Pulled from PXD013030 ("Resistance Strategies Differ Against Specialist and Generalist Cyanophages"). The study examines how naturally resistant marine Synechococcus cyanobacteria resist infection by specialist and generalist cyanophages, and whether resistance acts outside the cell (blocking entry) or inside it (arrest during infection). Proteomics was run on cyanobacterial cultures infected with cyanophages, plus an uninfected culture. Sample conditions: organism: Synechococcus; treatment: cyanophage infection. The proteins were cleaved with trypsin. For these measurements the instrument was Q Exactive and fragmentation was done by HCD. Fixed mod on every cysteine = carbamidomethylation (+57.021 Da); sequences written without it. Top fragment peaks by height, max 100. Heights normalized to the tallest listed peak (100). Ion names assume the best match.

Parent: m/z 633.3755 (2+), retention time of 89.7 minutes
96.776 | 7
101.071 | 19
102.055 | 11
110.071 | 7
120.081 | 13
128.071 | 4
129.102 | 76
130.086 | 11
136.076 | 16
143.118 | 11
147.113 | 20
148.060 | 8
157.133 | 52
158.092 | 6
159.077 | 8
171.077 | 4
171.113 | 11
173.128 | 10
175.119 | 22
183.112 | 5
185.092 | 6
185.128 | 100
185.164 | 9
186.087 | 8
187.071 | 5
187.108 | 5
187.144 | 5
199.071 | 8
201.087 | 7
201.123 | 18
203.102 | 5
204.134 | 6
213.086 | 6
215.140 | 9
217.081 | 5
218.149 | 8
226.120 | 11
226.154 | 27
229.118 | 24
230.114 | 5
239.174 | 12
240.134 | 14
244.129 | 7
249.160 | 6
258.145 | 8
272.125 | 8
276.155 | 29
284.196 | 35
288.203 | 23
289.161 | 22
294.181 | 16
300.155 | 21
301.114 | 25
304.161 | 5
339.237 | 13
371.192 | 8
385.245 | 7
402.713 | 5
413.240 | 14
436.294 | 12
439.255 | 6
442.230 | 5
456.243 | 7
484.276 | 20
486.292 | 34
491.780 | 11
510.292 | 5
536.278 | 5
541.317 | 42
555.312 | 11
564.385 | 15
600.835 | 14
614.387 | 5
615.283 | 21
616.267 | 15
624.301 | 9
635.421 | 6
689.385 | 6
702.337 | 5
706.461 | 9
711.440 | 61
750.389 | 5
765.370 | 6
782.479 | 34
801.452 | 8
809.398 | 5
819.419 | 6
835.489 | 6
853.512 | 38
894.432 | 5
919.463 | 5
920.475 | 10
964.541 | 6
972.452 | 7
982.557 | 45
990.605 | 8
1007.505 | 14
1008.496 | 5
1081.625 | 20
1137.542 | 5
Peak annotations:
* 148.060 = y1+
* 276.155 = y2+
* 486.292 = y4+
* 614.387 = y5+
* 711.440 = y6+
* 782.479 = y7+
* 853.512 = y8+
* 982.557 = y9+
* 491.780 = y9++
* 1081.625 = y10+
* 541.317 = y10++
* 185.128 = b2+
* 284.196 = b3+
* 413.240 = b4+
* 484.276 = b5+
* 555.312 = b6+
* 990.605 = b10+
* 258.145 = y2-H2O+
* 964.541 = y9-H2O+
* 157.133 = a2+
* 385.245 = a4+
* 201.087 = int(EA)
* 201.123 = int(VE-CO)
* 226.154 = int(PK)
* 229.118 = int(VE)
* 240.134 = int(AAP)
* 272.125 = int(EAA)
* 300.155 = int(VEA)
* 339.237 = int(KPI)
* 371.192 = int(VEAA)
* 436.294 = int(PKPI)
* 564.385 = int(PKPIK)
* 102.055 = immonium E
Sequence: ALVEAAPKPIKE
Estimated confidence: very strong
Alternative assignments: n/a
Molecular formula: C58H100N14O17; Theoretical neutral mass: 1264.7391 Da; Explained intensity: 53%; Bonds covered: 9 of 11; Measured neutral mass: 1264.736 Da; Order taken from the database: A1-L2, P9-I10